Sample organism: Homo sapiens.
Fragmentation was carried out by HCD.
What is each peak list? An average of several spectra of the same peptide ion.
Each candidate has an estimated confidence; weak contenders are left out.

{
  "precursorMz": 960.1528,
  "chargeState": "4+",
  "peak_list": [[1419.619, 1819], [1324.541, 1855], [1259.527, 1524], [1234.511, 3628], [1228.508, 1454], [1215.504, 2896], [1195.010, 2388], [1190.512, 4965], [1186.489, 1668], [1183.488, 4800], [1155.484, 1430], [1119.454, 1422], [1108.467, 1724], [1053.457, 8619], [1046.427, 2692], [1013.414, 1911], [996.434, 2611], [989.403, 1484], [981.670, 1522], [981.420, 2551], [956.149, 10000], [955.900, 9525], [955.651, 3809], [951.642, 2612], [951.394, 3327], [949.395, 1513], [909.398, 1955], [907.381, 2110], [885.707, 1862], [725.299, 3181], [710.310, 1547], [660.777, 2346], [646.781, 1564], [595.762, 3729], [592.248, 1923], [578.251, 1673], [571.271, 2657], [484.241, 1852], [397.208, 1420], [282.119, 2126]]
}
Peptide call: HGSGSGQSSGFGHHESSSWQSSGYTQHGSGSGHSSSYK 0.90
PTMs: none
Matched peaks: 956.15: precursor-17^4 iso1, 955.90: precursor-17^4, 1053.46: y11, 1190.51: y12, 1183.49: b13, 955.65: precursor-18^4, 595.76: y12^2, 725.30: b15^2, 1046.43: b12, 571.27: y5, 996.43: y10, 1195.01: y23^2, 660.78: b14^2, 282.12: b3, 907.38: y18^2, 909.40: y9, 592.25: b13^2, 885.71: y25^3, 1324.54: b26^2, 484.24: y4, 1419.62: y14, 1186.49: y23-17^2, 710.31: y14^2, 1259.53: y24^2, 989.40: b11, 1155.48: a13, 1119.45: b23-18^2, 397.21: y3